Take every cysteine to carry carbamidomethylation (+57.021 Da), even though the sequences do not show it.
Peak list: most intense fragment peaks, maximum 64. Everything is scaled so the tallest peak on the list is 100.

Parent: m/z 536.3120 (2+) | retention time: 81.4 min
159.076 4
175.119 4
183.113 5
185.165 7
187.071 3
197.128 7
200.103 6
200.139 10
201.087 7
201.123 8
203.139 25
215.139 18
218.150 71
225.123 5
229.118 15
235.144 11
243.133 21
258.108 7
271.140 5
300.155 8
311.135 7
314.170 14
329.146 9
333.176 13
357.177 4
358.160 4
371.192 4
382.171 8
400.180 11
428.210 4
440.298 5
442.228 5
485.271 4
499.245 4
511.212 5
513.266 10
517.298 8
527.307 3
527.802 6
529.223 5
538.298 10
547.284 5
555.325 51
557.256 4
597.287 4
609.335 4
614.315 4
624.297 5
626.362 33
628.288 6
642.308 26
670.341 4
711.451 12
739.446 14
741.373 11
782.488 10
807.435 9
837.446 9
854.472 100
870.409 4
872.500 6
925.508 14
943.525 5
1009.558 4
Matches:
  RGLLDALDAK, probability 0.99
PTMs: none
Molecular formula: C46H82N14O15
Monoisotopic mass: 1070.6084 Da
Explained intensity: 56%
Backbone bonds with an ion: 6 of 9
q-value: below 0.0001
From protein: Trigger factor (tig, Q5LR43)
Residues: 290-299
Protein's organism: Ruegeria pomeroyi
Neutral mass: 1070.609 Da
Order not fixed by the main ion series: R1-L4
Annotated peaks: 159.076 (DA-CO internal), 187.071 (DA internal), 200.139 (y_2-H2O+), 201.123 (y_2-NH3+), 218.150 (y_2+), 229.118 (LD internal), 300.155 (LDA internal), 333.176 (y_3+), 371.192 (ALDA internal), 440.298 (b_4+), 517.298 (y_5+), 527.307 (p-H2O++), 527.802 (p-NH3++), 538.298 (b_5-NH3+), 555.325 (b_5+), 609.335 (b_6-NH3+), 614.315 (y_6-H2O+), 626.362 (b_6+), 711.451 (a_7+), 739.446 (b_7+), 837.446 (b_8-NH3+), 854.472 (b_8+), 925.508 (b_9+)
Further peaks fit a co-eluting peptide: LEAAGAEVELA, charge 2, m/z 536.78; its peaks: 203.139 (y_2+), 243.133 (b_2+), 314.170 (b_3+), 442.228 (b_5+), 513.266 (b_6+), 642.308 (b_7+), 741.373 (b_8+)

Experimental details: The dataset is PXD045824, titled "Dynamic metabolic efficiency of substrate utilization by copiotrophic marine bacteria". The study covers Alteromonas macleodii and Ruegeria pomeroyi DSS-3. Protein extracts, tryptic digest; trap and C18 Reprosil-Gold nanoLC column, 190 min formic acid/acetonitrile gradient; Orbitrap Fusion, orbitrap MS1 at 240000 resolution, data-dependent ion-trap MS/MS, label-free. Conditions of this sample: strain: DSS-3; material: cells; medium: glucose + acetate. Enzymatic digestion was performed using trypsin. What were the spectra measured on? Orbitrap Fusion.